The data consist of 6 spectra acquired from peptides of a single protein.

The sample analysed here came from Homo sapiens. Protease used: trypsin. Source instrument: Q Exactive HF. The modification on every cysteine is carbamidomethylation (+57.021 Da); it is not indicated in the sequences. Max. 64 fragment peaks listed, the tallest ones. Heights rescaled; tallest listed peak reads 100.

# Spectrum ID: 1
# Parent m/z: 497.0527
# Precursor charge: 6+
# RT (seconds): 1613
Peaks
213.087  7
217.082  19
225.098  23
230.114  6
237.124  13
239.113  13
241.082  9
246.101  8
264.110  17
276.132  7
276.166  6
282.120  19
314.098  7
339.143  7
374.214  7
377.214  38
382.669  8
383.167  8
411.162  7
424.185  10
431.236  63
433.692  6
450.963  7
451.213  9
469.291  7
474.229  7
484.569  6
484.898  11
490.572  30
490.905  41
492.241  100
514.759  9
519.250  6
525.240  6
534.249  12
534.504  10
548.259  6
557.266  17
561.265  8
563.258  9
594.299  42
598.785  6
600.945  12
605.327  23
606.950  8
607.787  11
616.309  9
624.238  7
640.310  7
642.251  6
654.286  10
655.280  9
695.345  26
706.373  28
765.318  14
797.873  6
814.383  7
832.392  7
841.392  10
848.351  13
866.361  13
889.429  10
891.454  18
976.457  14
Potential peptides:
* GSGHSESSDSEVHSGVSHTHSGHTYGQAR - very high, 98%
Fragment matches: 374.214 [y3], 431.236 [y4], 594.299 [y5], 695.345 [y6], 889.429 [y8], 976.457 [y9], 557.266 [y10²⁺], 607.787 [y11²⁺], 451.213 [y12³⁺], 797.873 [y15²⁺], 841.392 [y16²⁺], 561.265 [y16³⁺], 606.950 [y17³⁺], 339.143 [b4], 642.251 [b7], 548.259 [y10-H2O²⁺], 598.785 [y11-H2O²⁺], 624.238 [b7-H2O], 264.110 [int SGH-H2O], 282.120 [int SGH], 383.167 [int THSG], 411.162 [int GHSE]

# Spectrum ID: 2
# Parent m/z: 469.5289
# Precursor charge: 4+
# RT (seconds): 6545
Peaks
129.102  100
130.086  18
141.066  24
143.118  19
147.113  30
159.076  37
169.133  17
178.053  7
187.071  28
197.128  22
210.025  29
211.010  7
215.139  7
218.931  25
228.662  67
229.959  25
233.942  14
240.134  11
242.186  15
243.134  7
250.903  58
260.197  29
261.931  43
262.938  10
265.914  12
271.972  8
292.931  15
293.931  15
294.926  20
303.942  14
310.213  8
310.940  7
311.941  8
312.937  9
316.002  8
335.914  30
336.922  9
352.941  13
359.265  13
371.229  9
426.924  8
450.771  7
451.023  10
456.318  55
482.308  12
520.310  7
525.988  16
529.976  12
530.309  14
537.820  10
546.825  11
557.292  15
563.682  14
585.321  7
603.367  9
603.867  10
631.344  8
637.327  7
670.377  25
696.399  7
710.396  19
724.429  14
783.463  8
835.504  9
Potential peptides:
* GELKELLEKELHPVLK - very high, 99%
Fragment matches: 147.113 [y1], 260.197 [y2], 359.265 [y3], 456.318 [y4], 228.662 [y4²⁺], 835.504 [y7], 482.308 [y8²⁺], 546.825 [y9²⁺], 603.367 [y10²⁺], 724.429 [y12²⁺], 525.988 [y13³⁺], 563.682 [y14³⁺], 187.071 [b2], 557.292 [b5], 670.377 [b6], 783.463 [b7], 585.321 [b10²⁺], 710.396 [b12²⁺], 129.102 [y1-H2O], 130.086 [y1-NH3], 242.186 [y2-H2O], 537.820 [y9-H2O²⁺], 159.076 [a2], 310.213 [int PVL], 371.229 [int ELK], 603.867 [y10²⁺ isotope]

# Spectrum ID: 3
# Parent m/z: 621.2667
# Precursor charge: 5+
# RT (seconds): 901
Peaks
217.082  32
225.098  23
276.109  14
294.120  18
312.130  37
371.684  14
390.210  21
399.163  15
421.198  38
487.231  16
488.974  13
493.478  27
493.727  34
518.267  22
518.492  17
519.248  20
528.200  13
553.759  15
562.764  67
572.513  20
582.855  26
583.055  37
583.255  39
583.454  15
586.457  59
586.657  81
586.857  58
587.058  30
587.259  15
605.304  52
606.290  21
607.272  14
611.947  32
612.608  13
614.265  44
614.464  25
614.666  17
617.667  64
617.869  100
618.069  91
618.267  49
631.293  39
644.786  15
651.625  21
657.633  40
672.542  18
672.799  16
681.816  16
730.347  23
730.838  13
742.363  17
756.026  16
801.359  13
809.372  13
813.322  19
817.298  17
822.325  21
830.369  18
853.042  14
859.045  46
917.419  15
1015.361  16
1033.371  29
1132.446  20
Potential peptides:
* SSHSESSDSEVHSEASPTHSGHTHSQAGSR - very high, 99%
Fragment matches: 390.210 [y4], 518.267 [y5], 605.304 [y6], 742.363 [y7], 371.684 [y7²⁺], 519.248 [y10²⁺], 562.764 [y11²⁺], 631.293 [y12²⁺], 421.198 [y12³⁺], 681.816 [y13²⁺], 730.347 [y14²⁺], 487.231 [y14³⁺], 809.372 [y16²⁺], 917.419 [y18²⁺], 611.947 [y18³⁺], 657.633 [y19³⁺], 859.045 [y25³⁺], 586.457 [y28⁵⁺], 312.130 [b3], 399.163 [b4], 528.200 [b5], 817.298 [b8], 1033.371 [b10], 1132.446 [b11], 822.325 [b16²⁺], 553.759 [y11-H2O²⁺], 294.120 [b3-H2O], 1015.361 [b10-H2O], 813.322 [b16-H2O²⁺], 617.667 [p-H2O⁵⁺], 617.869 [p-NH3⁵⁺], 217.082 [int SE], 225.098 [int SH], 586.657 [y28⁵⁺ isotope], 586.857 [y28⁵⁺ 2nd isotope], 587.058 [y28⁵⁺ 3rd isotope], 618.069 [p-NH3⁵⁺ isotope], 618.267 [p-NH3⁵⁺ 2nd isotope]

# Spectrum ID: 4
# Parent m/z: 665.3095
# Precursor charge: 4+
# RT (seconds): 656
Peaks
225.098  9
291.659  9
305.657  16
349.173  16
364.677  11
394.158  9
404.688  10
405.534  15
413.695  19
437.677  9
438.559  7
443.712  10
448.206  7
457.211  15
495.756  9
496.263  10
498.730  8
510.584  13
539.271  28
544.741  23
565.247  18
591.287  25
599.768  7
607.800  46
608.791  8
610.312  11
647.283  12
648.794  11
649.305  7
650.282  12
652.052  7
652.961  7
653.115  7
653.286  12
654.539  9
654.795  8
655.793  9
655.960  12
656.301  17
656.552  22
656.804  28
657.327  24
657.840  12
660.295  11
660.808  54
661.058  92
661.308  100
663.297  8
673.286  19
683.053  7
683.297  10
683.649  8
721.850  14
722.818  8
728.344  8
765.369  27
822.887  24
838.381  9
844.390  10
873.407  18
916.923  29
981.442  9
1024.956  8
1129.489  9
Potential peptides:
* QRTSHSESTDSEVHSGGSHRPHSR - very high, 99%
Fragment matches: 496.263 [y4], 495.756 [y9²⁺], 539.271 [y10²⁺], 607.800 [y11²⁺], 405.534 [y11³⁺], 657.327 [y12²⁺], 438.559 [y12³⁺], 721.850 [y13²⁺], 765.369 [y14²⁺], 510.584 [y14³⁺], 822.887 [y15²⁺], 873.407 [y16²⁺], 916.923 [y17²⁺], 981.442 [y18²⁺], 1024.956 [y19²⁺], 683.649 [y19³⁺], 610.312 [b5], 305.657 [b5²⁺], 349.173 [b6²⁺], 413.695 [b7²⁺], 457.211 [b8²⁺], 1129.489 [b10], 565.247 [b10²⁺], 673.286 [b12²⁺], 722.818 [b13²⁺], 404.688 [b7-H2O²⁺], 448.206 [b8-H2O²⁺], 498.730 [b9-H2O²⁺], 599.768 [b11-H2O²⁺], 660.808 [p-H2O⁴⁺], 661.058 [p-NH3⁴⁺], 225.098 [int SH], 661.308 [p-NH3⁴⁺ isotope]

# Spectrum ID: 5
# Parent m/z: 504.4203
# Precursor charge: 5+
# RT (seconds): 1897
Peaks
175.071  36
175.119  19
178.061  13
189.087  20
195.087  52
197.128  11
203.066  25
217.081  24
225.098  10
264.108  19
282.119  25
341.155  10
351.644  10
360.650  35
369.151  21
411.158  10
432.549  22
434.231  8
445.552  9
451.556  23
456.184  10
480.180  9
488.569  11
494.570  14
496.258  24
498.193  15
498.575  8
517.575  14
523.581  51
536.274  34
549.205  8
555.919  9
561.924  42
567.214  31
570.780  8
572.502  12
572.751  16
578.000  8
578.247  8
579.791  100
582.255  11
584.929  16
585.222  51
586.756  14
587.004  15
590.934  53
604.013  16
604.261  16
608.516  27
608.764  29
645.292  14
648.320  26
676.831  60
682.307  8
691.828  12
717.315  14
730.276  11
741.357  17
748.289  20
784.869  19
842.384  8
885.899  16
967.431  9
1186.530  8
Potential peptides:
* SSGHSEYSDSEGHSGFSQRPHSR - very high, 99%
Fragment matches: 175.119 [y1], 496.258 [y4], 434.231 [y7²⁺], 536.274 [y9²⁺], 579.791 [y10²⁺], 648.320 [y11²⁺], 432.549 [y11³⁺], 676.831 [y12²⁺], 451.556 [y12³⁺], 741.357 [y13²⁺], 494.570 [y13³⁺], 784.869 [y14²⁺], 523.581 [y14³⁺], 842.384 [y15²⁺], 561.924 [y15³⁺], 885.899 [y16²⁺], 590.934 [y16³⁺], 967.431 [y17²⁺], 645.292 [y17³⁺], 717.315 [y19³⁺], 175.071 [b2], 369.151 [b4], 456.184 [b5], 585.222 [b6], 748.289 [b7], 570.780 [y10-H2O²⁺], 567.214 [b6-H2O], 730.276 [b7-H2O], 341.155 [a4], 189.087 [int SE-CO], 195.087 [int GH], 203.066 [int SD], 217.081 [int SE], 225.098 [int HS], 264.108 [int SGH-H2O], 282.119 [int SGH], 411.158 [int GHSE]

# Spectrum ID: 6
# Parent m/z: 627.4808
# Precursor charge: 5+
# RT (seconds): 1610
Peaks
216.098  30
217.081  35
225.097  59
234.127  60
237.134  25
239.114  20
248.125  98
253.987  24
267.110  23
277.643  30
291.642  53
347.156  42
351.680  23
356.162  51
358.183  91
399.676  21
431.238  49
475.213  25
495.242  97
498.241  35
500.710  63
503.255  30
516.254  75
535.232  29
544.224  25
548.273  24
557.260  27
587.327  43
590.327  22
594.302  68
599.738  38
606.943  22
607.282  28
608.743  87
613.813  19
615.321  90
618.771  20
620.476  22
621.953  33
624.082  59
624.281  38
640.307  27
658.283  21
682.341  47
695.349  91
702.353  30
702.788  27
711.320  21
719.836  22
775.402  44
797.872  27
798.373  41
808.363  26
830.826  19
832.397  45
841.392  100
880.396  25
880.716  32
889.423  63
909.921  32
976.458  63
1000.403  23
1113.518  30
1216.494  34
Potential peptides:
* RGSGHSESSDSEVHSGVSHTHSGHTYGQAR - very high, 99%
Fragment matches: 431.238 [y4], 594.302 [y5], 695.349 [y6], 832.397 [y7], 889.423 [y8], 976.458 [y9], 1113.518 [y10], 557.260 [y10²⁺], 719.836 [y13²⁺], 797.872 [y15²⁺], 841.392 [y16²⁺], 909.921 [y17²⁺], 606.943 [y17³⁺], 808.363 [y23³⁺], 880.396 [y25³⁺], 358.183 [b4], 495.242 [b5], 248.125 [b5²⁺], 291.642 [b6²⁺], 711.320 [b7], 356.162 [b7²⁺], 399.676 [b8²⁺], 1000.403 [b10], 500.710 [b10²⁺], 544.224 [b11²⁺], 1216.494 [b12], 608.743 [b12²⁺], 658.283 [b13²⁺], 347.156 [b7-H2O²⁺], 599.738 [b12-H2O²⁺], 624.082 [p-NH3⁵⁺], 217.081 [int SE], 225.097 [int HS], 237.134 [int VH], 239.114 [int HT], 607.282 [y17³⁺ isotope], 624.281 [p-NH3⁵⁺ isotope], 798.373 [y15²⁺ isotope]

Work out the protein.
Filaggrin-2 (FLG2, Q5D862).